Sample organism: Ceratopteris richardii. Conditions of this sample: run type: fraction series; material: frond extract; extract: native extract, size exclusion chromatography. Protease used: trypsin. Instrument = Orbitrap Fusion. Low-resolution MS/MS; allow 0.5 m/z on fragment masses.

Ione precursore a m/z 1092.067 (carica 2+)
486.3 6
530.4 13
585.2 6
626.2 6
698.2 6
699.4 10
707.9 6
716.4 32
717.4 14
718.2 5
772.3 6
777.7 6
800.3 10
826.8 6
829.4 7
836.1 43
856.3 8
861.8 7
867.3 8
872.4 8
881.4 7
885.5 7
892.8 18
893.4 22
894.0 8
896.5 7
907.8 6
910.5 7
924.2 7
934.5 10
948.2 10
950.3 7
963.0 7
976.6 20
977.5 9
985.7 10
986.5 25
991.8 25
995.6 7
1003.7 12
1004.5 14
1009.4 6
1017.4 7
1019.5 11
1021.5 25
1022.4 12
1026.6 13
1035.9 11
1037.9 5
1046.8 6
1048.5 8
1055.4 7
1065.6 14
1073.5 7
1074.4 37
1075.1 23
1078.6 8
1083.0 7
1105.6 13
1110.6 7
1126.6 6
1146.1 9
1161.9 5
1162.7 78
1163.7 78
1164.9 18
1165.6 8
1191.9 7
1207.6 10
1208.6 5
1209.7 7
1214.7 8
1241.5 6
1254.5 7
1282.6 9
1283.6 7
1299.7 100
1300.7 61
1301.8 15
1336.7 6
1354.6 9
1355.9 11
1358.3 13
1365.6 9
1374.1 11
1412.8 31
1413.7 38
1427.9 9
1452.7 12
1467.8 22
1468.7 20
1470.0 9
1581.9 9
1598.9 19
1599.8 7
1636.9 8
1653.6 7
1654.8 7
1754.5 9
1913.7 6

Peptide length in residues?
Residue count: 19.

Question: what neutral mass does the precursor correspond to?
Neutral mass = 2 × (m/z − 1.00728) = 2182.119 Da.

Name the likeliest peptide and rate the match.
#1 LVADDAWLHGEFISVVQQR (confidence 0.99)

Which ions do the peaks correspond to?
y4	530.4
y6	716.4
y7	829.4
y8	976.6
y9	1105.6
y10	1162.7
y11	1299.7
y12	1412.8
y13	1598.9
y13²⁺	800.3
b6	585.2
b9	1021.5
b10	1078.6
b11	1207.6
b12	1354.6
b13	1467.8
y6-NH3	699.4
y13-NH3	1581.9
y18-H2O²⁺	1026.6
b12-H2O	1336.7
a5	486.3
y6 iso1	717.4
y8 iso1	977.5
b9 iso1	1022.4
b11 iso1	1208.6
y11 iso1	1300.7
b13 iso1	1468.7
y13 iso1	1599.8

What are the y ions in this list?
y4, y6, y7, y8, y9, y10, y11, y12 and y13.

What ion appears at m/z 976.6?
At m/z 976.6 the ion is y8, which denotes the last 8 residues (FISVVQQR), charge 1+.

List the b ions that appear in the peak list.
b6, b9, b10, b11, b12 and b13.

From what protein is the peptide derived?
Malate dehydrogenase (KP509_16G081700, A0A8T2T165), residues 213 to 231.